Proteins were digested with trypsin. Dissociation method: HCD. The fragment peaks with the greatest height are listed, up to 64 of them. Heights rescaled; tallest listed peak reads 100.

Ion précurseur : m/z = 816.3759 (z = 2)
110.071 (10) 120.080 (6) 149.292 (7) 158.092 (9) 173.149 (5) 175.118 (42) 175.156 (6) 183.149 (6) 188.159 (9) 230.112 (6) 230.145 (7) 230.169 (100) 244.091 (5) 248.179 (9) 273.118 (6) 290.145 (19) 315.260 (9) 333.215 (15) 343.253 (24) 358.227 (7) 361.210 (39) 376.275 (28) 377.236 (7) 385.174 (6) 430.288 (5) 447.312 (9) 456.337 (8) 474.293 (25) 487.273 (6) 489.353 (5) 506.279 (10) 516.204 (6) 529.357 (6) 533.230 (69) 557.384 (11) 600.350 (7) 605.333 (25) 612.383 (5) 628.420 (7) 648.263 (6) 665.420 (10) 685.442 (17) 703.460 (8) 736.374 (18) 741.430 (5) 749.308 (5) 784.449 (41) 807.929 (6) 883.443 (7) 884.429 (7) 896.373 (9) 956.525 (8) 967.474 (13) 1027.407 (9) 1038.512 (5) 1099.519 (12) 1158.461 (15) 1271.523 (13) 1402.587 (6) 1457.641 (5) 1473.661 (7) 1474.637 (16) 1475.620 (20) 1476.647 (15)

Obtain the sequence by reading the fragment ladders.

The precursor appears at m/z 816.3759 with charge 2+; its neutral mass is 1630.737 Da.

The y ions, taken from the C-terminus, build up from water plus a proton (19.018):
y1 175.118: +156.100 = R
y2 290.145: +115.027 = D
y 533.230: +243.085 = a gap that could be D + Q, or E + N, or G + W
y 648.263: +115.033 = D
y 749.308: +101.045 = T
y 896.373: +147.065 = F
y 1027.407: +131.034 = M
y 1158.461: +131.054 = M
What is left from the last y ion to MH+: 473.28 = a gap that could be F + P, or L/I + M, after taking off the terminal +229.16

b ions in order from the N-terminus, measured from a proton (1.007):
b1 361.210: +360.203 = M with the terminal +229.16
b2 474.293: +113.083 = L/I
b3 605.333: +131.040 = M
b4 736.374: +131.041 = M
b5 883.443: +147.069 = F
b7 1099.519: +216.076 = a gap that could be D + T, or E + S
b 1457.641: +358.122 = residues not identified by this step
Subtract the last b ion from the whole peptide (MH+, less water): 156.09 = R

Combined: (tmt)-MLMMFTD(243.085 Da)DR. These steps give only the mass of each gap. Any L could be I.

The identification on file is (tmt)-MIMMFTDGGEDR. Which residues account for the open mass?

- GGE: calculated 243.086, observed 243.085
Peptide mass: 1630.736 Da (calculated).

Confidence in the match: 0.99
Peaks accounted for: y1 at 175.118, y2 at 290.145, y5 at 533.230, y6 at 648.263, y7 at 749.308, y8 at 896.373, y9 at 1027.407, y10 at 1158.461, y11 at 1271.523, b1 at 361.210, b2 at 474.293, b3 at 605.333, b4 at 736.374, b5 at 883.443, b7 at 1099.519, b11 at 1457.641, y1-NH3 at 158.092, y2-NH3 at 273.118, y5-NH3 at 516.204, a1 at 333.215, int(GGE) at 244.091, imm F at 120.080, cleaved tag at 230.169